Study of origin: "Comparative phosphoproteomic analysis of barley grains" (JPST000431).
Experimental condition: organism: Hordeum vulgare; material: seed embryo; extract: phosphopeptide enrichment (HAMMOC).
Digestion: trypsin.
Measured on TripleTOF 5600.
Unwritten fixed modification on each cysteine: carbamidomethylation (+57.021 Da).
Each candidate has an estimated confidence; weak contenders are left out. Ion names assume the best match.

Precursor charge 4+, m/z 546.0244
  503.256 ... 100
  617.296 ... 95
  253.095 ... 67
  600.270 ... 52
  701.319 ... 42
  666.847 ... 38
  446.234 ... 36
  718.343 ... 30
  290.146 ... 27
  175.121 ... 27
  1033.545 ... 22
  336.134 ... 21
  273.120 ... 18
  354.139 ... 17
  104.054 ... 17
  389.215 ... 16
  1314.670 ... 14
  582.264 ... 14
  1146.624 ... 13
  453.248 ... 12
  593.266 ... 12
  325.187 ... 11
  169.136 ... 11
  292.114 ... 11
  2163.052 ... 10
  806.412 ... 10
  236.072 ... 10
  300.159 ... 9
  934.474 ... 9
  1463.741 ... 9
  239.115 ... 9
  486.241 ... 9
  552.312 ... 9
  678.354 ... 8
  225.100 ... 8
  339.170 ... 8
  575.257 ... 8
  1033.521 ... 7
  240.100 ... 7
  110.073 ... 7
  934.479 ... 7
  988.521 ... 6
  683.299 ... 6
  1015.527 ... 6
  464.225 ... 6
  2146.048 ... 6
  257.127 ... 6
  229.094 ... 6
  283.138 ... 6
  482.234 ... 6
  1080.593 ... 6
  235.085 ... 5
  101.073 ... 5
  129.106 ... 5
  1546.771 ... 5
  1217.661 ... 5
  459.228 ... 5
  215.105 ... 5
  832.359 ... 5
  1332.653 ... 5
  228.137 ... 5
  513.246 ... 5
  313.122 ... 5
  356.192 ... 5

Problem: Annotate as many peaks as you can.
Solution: 175.121 [y1], 290.146 [y2], 389.215 [y3], 446.234 [y4], 503.256 [y5], 617.296 [y6], 718.343 [y7], 1033.521 [y19^2+], 253.095 [b2], 354.139 [b3], 482.234 [b4], 678.354 [b6], 806.412 [b7], 934.474 [b8], 1033.545 [b9], 1146.624 [b10], 1217.661 [b11], 666.847 [b12^2+], 1463.741 [b13], 273.120 [y2-NH3], 215.105 [y4-NH3^2+], 600.270 [y6-NH3], 701.319 [y7-NH3], 832.359 [y8-NH3], 235.085 [b2-H2O], 336.134 [b3-H2O], 464.225 [b4-H2O], 459.228 [b8-NH3^2+], 1015.527 [b9-H2O], 1314.670 [b12-H2O], 1546.771 [b14-H2O], 225.100 [a2], 229.094 [int. NGG], 239.115 [int. HT], 325.187 [int. PVQ], 356.192 [int. VQQ], 453.248 [int. PVQQ], 552.312 [int. PVQQV], 104.054 [imm M], 110.073 [imm H]

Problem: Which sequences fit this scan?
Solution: {"DHTKPVQQVLADMTNGGVDR": "99%"}

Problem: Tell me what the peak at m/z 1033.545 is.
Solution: You are looking at b9 at m/z 1033.545, which corresponds to the first 9 residues (DHTKPVQQV), charge 1+.

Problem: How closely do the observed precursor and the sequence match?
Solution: The calculated m/z comes out at 546.0234, for an error of +1.9 ppm.